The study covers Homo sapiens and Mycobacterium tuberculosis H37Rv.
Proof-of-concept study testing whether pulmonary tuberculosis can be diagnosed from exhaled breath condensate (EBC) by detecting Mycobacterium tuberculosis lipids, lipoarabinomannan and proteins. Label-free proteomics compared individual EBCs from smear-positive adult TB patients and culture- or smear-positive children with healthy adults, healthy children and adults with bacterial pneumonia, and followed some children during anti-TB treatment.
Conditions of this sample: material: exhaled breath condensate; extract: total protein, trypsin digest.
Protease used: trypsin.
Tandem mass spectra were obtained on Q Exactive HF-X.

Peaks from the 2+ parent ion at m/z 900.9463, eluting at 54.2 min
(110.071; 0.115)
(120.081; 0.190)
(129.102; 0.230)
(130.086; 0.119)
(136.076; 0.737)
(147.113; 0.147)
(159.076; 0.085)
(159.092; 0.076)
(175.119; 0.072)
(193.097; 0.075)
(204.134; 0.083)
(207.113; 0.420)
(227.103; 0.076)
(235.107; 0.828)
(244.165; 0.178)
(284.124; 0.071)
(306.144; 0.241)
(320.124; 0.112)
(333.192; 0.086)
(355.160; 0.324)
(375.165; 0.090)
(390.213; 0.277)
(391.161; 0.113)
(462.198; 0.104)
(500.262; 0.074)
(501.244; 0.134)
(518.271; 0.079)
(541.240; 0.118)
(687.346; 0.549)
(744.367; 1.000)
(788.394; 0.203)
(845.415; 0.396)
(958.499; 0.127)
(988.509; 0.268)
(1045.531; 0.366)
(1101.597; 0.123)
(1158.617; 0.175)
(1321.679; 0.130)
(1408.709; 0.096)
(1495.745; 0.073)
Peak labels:
m/z 204.134: y1
m/z 390.213: y2
m/z 518.271: y3
m/z 744.367: y5
m/z 845.415: y6
m/z 958.499: y7
m/z 1045.531: y8
m/z 1158.617: y9
m/z 1321.679: y10
m/z 1408.709: y11
m/z 1495.745: y12
m/z 235.107: b2
m/z 306.144: b3
m/z 500.262: y3-H2O
m/z 501.244: y3-NH3
m/z 375.165: b4-H2O
m/z 462.198: b5-H2O
m/z 207.113: a2
m/z 159.076: internal-AS
m/z 227.103: internal-PE
m/z 355.160: internal-PEQ
m/z 541.240: internal-PEQW
m/z 136.076: imm(Y)
m/z 159.092: imm(W)
Peptide: YAASSYLSLTPEQWK[Carbamidomethyl]
Probability: 30%
Alternative assignments: something else [70%]